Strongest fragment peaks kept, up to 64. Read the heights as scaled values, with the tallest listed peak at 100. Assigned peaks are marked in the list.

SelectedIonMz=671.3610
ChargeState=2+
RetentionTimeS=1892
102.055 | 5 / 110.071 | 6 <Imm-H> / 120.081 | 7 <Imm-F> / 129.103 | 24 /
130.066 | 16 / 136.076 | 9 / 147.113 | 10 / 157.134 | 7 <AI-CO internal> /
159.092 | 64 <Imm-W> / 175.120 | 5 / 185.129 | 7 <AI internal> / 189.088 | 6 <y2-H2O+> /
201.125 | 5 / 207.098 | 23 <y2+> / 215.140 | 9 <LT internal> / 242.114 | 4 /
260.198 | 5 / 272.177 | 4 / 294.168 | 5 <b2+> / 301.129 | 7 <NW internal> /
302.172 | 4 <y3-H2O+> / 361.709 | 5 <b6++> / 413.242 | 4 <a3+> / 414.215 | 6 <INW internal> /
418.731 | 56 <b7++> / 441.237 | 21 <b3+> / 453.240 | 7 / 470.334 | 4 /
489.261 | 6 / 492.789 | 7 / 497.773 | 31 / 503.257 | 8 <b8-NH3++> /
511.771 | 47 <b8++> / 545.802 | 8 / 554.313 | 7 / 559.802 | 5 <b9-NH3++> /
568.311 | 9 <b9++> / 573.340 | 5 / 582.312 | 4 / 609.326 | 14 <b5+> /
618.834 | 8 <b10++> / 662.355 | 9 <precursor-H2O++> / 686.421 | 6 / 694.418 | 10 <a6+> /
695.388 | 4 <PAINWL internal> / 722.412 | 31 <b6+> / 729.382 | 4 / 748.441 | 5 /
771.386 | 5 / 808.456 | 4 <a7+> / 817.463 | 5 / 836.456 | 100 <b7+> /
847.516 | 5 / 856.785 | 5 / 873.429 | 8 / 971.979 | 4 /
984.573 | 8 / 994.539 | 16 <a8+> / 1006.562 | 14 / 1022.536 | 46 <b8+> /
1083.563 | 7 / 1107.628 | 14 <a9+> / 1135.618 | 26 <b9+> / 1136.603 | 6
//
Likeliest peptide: RHFPAINWLTS (0.99)
PTMs: none
Intensity explained: 70%
Taxon: Methanococcus maripaludis
Precursor neutral mass: 1340.707 Da
Termini: one end was not made by the enzyme

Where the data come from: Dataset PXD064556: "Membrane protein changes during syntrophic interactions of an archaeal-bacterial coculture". Organisms in this study: Nitratidesulfovibrio vulgaris str. Hildenborough and Methanococcus maripaludis S2. The sample: treatment: monoculture; material: whole cells; medium: CCMA medium, anaerobic, 37 °C; time: stationary phase. Protein digestion was performed with trypsin. Acquisition: HCD on Orbitrap Exploris 480.